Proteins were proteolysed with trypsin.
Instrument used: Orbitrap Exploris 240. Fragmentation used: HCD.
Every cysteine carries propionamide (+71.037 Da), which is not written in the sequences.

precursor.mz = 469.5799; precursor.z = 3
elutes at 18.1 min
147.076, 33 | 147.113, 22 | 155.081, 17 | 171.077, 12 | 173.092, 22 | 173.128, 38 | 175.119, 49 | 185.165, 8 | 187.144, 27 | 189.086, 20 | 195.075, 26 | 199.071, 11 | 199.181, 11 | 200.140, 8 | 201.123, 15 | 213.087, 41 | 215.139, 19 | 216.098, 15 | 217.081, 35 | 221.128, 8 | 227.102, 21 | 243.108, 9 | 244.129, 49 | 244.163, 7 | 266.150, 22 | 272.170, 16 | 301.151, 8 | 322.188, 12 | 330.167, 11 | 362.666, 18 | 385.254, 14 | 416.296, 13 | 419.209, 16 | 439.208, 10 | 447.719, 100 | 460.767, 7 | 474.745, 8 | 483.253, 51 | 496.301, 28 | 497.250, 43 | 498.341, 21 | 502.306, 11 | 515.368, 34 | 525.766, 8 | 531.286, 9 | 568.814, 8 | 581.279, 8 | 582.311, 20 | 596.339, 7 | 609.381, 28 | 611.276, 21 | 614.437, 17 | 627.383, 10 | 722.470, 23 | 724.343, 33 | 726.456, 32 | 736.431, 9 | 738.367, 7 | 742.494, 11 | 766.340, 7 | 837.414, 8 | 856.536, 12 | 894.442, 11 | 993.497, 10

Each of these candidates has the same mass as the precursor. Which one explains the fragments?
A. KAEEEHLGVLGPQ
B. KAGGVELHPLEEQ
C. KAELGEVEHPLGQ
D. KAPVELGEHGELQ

A: KAEEEHLGVLGPQ.

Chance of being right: 99%
Labelled peaks: 147.076 -> y1 | 200.140 -> b2 | 227.102 -> y2-17 | 244.129 -> y2 | 301.151 -> y3 | 362.666 -> b6^2 | 419.209 -> b7^2 | 439.208 -> b8-17^2 | 447.719 -> b8^2 | 497.250 -> b9^2 | 582.311 -> b11^2 | 837.414 -> b7 | 894.442 -> b8 | 993.497 -> b9